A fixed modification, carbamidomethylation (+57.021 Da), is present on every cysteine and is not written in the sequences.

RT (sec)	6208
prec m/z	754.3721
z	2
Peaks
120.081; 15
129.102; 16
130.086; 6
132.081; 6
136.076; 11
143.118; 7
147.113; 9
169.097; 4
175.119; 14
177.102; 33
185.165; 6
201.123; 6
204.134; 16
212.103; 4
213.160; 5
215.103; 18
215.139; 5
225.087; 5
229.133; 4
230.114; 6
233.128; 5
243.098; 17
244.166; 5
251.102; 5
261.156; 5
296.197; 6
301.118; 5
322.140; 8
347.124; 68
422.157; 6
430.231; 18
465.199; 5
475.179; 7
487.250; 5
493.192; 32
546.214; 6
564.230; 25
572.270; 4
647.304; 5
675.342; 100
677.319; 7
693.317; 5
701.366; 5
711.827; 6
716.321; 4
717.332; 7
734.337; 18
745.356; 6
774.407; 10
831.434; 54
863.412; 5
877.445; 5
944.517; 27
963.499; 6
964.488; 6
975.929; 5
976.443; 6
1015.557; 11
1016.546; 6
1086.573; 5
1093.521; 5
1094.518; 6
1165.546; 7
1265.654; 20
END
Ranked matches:
  ET[Formyl]YAALGVPTGSASR (prob. 60%)
  [Formyl]-ETYAALGVPTGSASR (prob. 30%)
Peak assignments for the first candidate: 136.08 -> Y immonium; 175.12 -> y(1); 422.16 -> b(3); 465.20 -> a(4); 475.18 -> b(4)-18; 493.19 -> b(4); 546.21 -> b(5)-18; 564.23 -> b(5); 675.34 -> y(7); 677.32 -> b(6); 716.32 -> b(7)-18; 734.34 -> b(7); 774.41 -> y(8); 831.43 -> y(9); 944.52 -> y(10); 1015.56 -> y(11)

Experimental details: Recorded for this sample: organism: Synechococcus; treatment: cyanophage infection. Digestion of the proteins employed trypsin. Instrument: Q Exactive, HCD.